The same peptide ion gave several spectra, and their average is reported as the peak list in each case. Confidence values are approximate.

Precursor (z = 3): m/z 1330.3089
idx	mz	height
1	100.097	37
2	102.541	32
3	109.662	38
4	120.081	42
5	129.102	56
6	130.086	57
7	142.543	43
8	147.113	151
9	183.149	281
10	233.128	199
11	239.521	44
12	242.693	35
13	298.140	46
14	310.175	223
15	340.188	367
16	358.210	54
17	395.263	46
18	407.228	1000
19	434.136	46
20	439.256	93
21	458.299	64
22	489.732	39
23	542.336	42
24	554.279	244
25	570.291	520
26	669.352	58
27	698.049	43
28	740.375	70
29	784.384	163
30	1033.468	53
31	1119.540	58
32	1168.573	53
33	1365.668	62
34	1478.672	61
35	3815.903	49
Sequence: IAPIFFN(deam)TM(ox)EDAGALPIEVDVSN(deam)LNMGDVIDVYPYK (prob. 30%); or IAPIFFN(deam)TMEDAGALPIEVDVSN(deam)LNM(ox)GDVIDVYPYK (prob. 25%); or IAPIFFN(deam)TM(ox)EDAGALPIEVDVSNLN(deam)MGDVIDVYPYK (prob. 20%); or IAPIFFNTM(ox)EDAGALPIEVDVSN(deam)LN(deam)MGDVIDVYPYK (prob. 15%)
From protein: Aconitate hydratase B (acnB, P36683); Location: 278-313; Taxon: Escherichia coli
Peak identities (best match):
| m/z | ion |
|---|---|
| 147.11 | y1 |
| 310.18 | y2 |
| 407.23 | y3 |
| 570.29 | y4 |
| 669.35 | y5 |
| 784.38 | y6 |
| 1168.57 | y10 |
| 395.26 | b4 |
| 542.34 | b5 |
| 129.10 | y1-H2O |
| 130.09 | y1-NH3 |
| 1478.67 | b14-NH3 |
| 340.19 | int. PIE |
| 358.21 | int. PIF |
| 439.26 | int. PIEV |
| 554.28 | int. PIEVD |
| 120.08 | immonium F |

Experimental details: The sample analysed here came from Escherichia coli. Fragmentation: HCD.